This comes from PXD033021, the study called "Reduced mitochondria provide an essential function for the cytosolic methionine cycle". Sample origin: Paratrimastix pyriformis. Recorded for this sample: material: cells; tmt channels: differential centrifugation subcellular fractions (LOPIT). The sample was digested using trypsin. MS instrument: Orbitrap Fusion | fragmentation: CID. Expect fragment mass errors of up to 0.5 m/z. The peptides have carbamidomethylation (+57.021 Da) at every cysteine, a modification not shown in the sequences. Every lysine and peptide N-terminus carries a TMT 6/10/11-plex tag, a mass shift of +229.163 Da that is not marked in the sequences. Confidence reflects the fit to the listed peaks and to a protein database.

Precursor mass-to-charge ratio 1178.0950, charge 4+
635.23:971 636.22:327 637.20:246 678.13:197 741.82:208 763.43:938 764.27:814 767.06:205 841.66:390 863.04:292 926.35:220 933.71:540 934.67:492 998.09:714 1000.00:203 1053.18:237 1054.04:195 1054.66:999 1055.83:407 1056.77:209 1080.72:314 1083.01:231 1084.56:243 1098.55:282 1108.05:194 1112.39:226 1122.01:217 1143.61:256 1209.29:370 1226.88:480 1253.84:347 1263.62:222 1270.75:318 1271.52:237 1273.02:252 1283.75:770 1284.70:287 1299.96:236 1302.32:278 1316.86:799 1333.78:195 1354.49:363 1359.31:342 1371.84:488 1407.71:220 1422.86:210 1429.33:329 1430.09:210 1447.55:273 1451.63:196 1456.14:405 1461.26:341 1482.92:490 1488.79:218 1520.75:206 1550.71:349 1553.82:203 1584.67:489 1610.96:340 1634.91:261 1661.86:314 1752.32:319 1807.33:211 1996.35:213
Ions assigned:
y5: 635.23
y6 +Q: 763.43
y8 +AV: 933.71
y9 +F: 1080.72
y11 +YQ: 1371.84
y21++: 1273.02
y26++: 1550.71
b5: 841.66
b7 +QE: 1098.55
b8 +Q: 1226.88
b10 +QQ: 1482.92
b11 +Q: 1610.96
b19++: 1270.75
y5 iso1: 636.22
Interpretation: LQEQLQEQQQQQQQLGM(+15.99)DIQQIQETAYQFAVQPLSYR 90%
Calculated mass: 4708.3394 Da
Explained intensity: 29%
Backbone bonds with an ion: 12 of 36
Taxon: Paratrimastix pyriformis
Neutral mass: 4708.351 Da